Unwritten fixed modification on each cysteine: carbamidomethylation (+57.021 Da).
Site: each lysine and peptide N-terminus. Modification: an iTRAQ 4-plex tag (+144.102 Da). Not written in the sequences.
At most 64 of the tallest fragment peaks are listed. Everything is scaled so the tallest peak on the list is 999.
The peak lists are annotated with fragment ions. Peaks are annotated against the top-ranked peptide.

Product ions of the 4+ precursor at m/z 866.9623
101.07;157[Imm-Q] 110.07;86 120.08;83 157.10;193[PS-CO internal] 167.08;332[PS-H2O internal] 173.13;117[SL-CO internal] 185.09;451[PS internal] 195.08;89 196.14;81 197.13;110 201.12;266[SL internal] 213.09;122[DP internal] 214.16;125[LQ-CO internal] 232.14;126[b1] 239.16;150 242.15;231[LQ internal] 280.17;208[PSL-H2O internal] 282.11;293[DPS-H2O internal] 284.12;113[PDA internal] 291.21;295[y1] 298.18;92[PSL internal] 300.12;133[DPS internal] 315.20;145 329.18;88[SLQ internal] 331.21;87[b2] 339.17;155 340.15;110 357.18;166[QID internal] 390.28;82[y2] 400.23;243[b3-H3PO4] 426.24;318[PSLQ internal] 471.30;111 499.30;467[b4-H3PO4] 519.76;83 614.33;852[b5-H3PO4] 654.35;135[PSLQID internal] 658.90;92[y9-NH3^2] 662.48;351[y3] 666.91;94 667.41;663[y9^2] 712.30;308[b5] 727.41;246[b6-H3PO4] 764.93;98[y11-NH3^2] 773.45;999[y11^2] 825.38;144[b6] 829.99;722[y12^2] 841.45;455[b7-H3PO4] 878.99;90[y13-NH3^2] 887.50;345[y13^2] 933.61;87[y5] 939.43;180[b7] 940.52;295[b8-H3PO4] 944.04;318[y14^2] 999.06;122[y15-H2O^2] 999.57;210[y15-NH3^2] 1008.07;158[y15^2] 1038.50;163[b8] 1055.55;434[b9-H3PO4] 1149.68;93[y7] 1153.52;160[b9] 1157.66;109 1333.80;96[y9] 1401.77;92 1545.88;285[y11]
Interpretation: SVS[+79.9663]VDLNVDPSLQIDIPDALSERDKVK
Match probability: 99%
Other possibilities: none close
Mass error: +0.7 ppm
Matched intensity: 90%
Cleavages seen: 18 of 26
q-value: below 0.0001
From protein: Sorting nexin-5 (Snx5, Q9D8U8)
Protein positions: 20-46
Species: Mus musculus

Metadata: Organism of origin: Mus musculus. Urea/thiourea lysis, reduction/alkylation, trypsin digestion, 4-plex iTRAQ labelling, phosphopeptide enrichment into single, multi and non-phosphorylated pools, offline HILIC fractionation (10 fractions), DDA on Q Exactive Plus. Experimental condition: material: primary astrocytes; extract: singly phosphorylated peptides; fraction: 2. The protease used was trypsin.